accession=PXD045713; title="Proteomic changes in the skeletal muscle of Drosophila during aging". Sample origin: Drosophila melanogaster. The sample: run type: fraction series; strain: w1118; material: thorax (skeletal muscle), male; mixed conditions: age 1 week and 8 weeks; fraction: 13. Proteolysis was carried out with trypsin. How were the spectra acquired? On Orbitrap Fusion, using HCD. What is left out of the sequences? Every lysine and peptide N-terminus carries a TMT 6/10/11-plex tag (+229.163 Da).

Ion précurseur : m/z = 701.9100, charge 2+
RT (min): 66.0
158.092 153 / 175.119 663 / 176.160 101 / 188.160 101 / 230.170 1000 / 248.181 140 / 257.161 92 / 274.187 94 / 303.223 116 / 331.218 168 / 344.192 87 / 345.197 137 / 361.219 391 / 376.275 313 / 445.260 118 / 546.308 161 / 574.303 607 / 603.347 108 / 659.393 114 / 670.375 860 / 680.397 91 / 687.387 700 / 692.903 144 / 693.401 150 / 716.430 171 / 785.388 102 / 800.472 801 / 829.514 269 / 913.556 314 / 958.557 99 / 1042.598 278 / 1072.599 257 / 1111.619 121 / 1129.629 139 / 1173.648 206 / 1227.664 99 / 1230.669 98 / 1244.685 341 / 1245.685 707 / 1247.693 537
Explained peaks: y1 at 175.12; y2 at 274.19; y3 at 361.22; y5 at 603.35; y6 at 716.43; y7 at 829.51; y8 at 958.56; y9 at 1072.60; b1 at 331.22; b2 at 445.26; b3 at 574.30; b4 at 687.39; b5 at 800.47; b6 at 913.56; b7 at 1042.60; b8 at 1129.63; y1-17 at 158.09; y2-17 at 257.16; y3-17 at 344.19; b8-18 at 1111.62; a1 at 303.22; a3 at 546.31; a4 at 659.39; p-18^2 at 692.90; p-17^2 at 693.40; tag ion at 230.17
Potential peptides:
#1 TNEILLESVR [99%]
Modifications: only the fixed ones
Error: +1.7 ppm
Intensity explained: 66%
Bonds covered: 9 of 9
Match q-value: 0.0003
Taxon: Drosophila melanogaster